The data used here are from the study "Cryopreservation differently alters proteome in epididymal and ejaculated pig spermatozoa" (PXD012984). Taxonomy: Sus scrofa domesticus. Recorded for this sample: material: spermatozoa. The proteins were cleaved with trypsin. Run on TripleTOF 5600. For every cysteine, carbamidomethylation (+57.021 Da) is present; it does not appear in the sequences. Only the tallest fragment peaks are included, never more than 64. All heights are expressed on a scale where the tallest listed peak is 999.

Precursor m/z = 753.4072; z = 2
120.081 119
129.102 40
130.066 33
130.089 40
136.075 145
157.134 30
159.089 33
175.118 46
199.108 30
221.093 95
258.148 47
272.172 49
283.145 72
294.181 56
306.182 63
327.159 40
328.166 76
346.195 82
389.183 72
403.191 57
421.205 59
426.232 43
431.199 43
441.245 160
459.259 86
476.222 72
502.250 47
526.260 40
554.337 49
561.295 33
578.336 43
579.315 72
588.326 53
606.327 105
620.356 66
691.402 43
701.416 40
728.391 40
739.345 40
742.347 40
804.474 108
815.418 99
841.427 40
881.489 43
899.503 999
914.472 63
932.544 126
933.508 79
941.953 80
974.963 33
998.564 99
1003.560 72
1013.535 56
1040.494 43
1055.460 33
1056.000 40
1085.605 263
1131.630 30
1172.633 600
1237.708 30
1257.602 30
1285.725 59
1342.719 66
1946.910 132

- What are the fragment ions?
  294.181 y(2), 441.245 y(3), 554.337 y(4), 899.503 y(7), 998.564 y(8), 1085.605 y(9), 1172.633 y(10), 1285.725 y(11), 1342.719 y(12), 221.093 b(2), 421.205 b(4), 129.102 y(1)-H2O, 881.489 y(7)-H2O, 403.191 b(4)-H2O, 306.182 a(3), 199.108 internal PT, 459.259 internal PTFL, 606.327 internal PTFLF, 120.081 immonium F, 136.075 immonium Y

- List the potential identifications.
  YGISSVPTFLFFK, secure, 99%